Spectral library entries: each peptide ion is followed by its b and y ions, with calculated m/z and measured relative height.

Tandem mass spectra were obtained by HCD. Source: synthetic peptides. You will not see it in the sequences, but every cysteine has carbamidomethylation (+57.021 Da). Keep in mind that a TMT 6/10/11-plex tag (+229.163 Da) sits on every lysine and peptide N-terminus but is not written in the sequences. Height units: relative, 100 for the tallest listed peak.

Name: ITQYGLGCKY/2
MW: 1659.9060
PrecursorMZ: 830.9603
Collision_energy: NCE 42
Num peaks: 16
343.254 100 b1
444.302 67 b2
539.339 39 y2
572.361 81 b3
699.370 29 y3
735.424 43 b4
756.391 69 y4
792.445 56 b5
869.475 24 y5
905.529 16 b6
926.497 65 y6
962.551 13 b7
1089.560 31 y7
1122.582 5 b8
1217.619 10 y8
1318.666 17 y9

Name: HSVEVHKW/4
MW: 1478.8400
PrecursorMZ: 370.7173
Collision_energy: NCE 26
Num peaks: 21
184.118 34 b1 2+
205.097 21 y1
227.634 11 b2 2+
277.168 7 b3 2+
306.838 32 b6 3+
341.690 47 b4 2+
350.211 46 y3 2+
367.229 60 b1
391.224 19 b5 2+
399.745 19 y4 2+
425.924 27 b7 3+
454.261 24 b2
459.753 14 b6 2+
464.266 36 y5 2+
513.800 23 y6 2+
553.330 10 b3
557.316 21 y7 2+
562.355 100 y2
682.372 65 b4
699.414 24 y3
781.441 43 b5

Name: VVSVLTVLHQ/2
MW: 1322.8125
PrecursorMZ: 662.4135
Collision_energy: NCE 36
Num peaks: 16
147.076 18 y1
284.135 100 y2
329.239 19 b1
397.219 14 y3
428.307 16 b2
496.288 3 y4
515.339 18 b3
589.379 9 b9 2+
597.336 3 y5
614.407 46 b4
710.420 1 y6
727.492 47 b5
828.539 70 b6
927.608 34 b7
995.588 2 y9
1040.692 38 b8

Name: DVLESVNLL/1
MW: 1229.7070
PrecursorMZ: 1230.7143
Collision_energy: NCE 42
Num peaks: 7
345.197 100 b1
444.266 52 b2
557.350 29 b3
686.392 29 b4
773.424 13 b5
872.493 1 b6
986.536 1 b7

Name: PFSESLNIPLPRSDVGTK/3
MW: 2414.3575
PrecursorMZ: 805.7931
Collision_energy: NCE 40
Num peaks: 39
327.223 4 b1
376.276 55 y1
474.291 22 b2
477.323 9 y2
534.345 37 y3
544.817 11 y8 2+
561.323 14 b3
601.359 2 y9 2+
633.413 47 y4
649.885 22 y10 2+
690.366 34 b4
748.440 12 y5
763.449 6 y12 2+
777.398 48 b5
790.954 3 b12 2+
819.991 5 y13 2+
834.470 2 b13 2+
835.472 21 y6
863.507 19 y14 2+
890.482 33 b6
891.983 21 b14 2+
928.028 5 y15 2+
941.517 7 b15 2+
970.028 2 b16 2+
971.544 14 y16 2+
991.573 2 y7
1004.525 100 b7
1045.078 6 y17 2+
1088.626 12 y8
1117.609 32 b8
1201.710 4 y9
1214.662 3 b9
1298.763 41 y10
1327.746 5 b10
1411.847 5 y11
1525.890 6 y12
1638.974 2 y13
1726.006 4 y14
1855.049 2 y15

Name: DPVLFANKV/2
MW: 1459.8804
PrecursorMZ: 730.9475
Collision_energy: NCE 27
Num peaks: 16
345.197 100 b1
442.250 2 b2
475.344 4 y2
541.318 10 b3
558.853 8 y8 2+
589.387 7 y3
654.402 16 b4
660.424 13 y4
672.408 26 b8 2+
801.471 8 b5
807.493 14 y5
872.508 4 b6
920.577 7 y6
986.551 2 b7
1019.645 1 y7
1116.698 36 y8

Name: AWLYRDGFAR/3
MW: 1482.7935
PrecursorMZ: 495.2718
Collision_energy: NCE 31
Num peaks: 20
175.119 100 y1
246.156 7 y2
283.140 2 y5 2+
301.207 13 b1
361.191 3 y6 2+
393.224 3 y3
442.722 5 y7 2+
450.246 62 y4
460.271 29 b5 2+
487.287 54 b2
499.264 5 y8 2+
517.785 47 b6 2+
546.295 26 b7 2+
565.273 48 y5
592.304 17 y9 2+
600.371 74 b3
619.830 54 b8 2+
655.348 70 b9 2+
763.434 16 b4
1091.583 3 b7

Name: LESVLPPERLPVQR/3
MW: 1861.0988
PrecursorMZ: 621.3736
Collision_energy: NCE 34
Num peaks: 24
175.119 77 y1
303.178 2 y2
343.254 19 b1
384.746 40 y6 2+
402.246 2 y3
472.297 22 b2
497.793 2 y8 2+
499.299 18 y4
546.320 43 y9 2+
559.329 37 b3
602.862 11 y10 2+
612.383 26 y5
625.869 29 b9 2+
652.396 4 y11 2+
658.397 100 b4
682.411 9 b10 2+
695.912 33 y12 2+
730.937 3 b11 2+
760.433 29 y13 2+
771.481 79 b5
780.472 16 b12 2+
844.501 40 b13 2+
1091.632 3 y9
1094.630 2 b8

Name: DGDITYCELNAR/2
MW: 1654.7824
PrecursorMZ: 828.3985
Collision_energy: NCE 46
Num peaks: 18
175.119 41 y1
246.156 9 y2
345.197 21 b1
360.199 8 y3
402.219 6 b2
473.283 12 y4
517.246 100 b3
602.326 7 y5
630.330 24 b4
731.377 25 b5
762.356 2 y6
894.441 6 b6
925.420 2 y7
1026.467 5 y8
1054.471 2 b7
1139.551 4 y9
1183.514 2 b8
1311.600 2 y11

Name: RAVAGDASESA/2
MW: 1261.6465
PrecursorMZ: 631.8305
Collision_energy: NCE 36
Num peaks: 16
177.087 28 y2
306.130 1 y3
342.721 2 b5 2+
386.271 3 b1
400.235 100 b6 2+
435.753 16 b7 2+
479.269 32 b8 2+
543.791 67 b9 2+
556.377 2 b3
587.307 26 b10 2+
627.414 3 b4
684.435 1 b5
799.462 19 b6
870.500 7 b7
957.531 9 b8
1086.574 9 b9

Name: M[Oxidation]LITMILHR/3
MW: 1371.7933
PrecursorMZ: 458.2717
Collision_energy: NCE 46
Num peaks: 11
156.593 4 y2 2+
175.119 74 y1
312.178 19 y2
377.206 100 b1
425.262 30 y3
490.290 40 b2
538.346 21 y4
603.374 8 b3
669.386 9 y5
704.421 7 b4
770.434 8 y6

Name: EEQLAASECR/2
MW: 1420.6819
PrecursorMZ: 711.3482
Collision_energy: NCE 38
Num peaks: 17
175.119 83 y1
335.150 100 y2
359.213 66 b1
464.192 12 y3
488.255 69 b2
551.224 19 y4
616.314 100 b3
622.261 35 y5
693.298 52 y6
729.398 85 b4
800.435 87 b5
806.383 29 y7
871.472 65 b6
934.441 39 y8
958.504 37 b7
1063.484 45 y9
1087.547 31 b8

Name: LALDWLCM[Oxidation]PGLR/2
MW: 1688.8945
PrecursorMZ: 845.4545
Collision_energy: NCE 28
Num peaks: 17
175.119 17 y1
343.254 38 b1
414.291 29 b2
442.277 19 y4
527.375 21 b3
589.313 4 y5
642.402 100 b4
749.343 8 y6
828.482 13 b5
862.427 5 y7
941.566 13 b6
1048.507 35 y8
1101.596 9 b7
1163.534 6 y9
1248.632 7 b8
1276.618 5 y10
1347.655 8 y11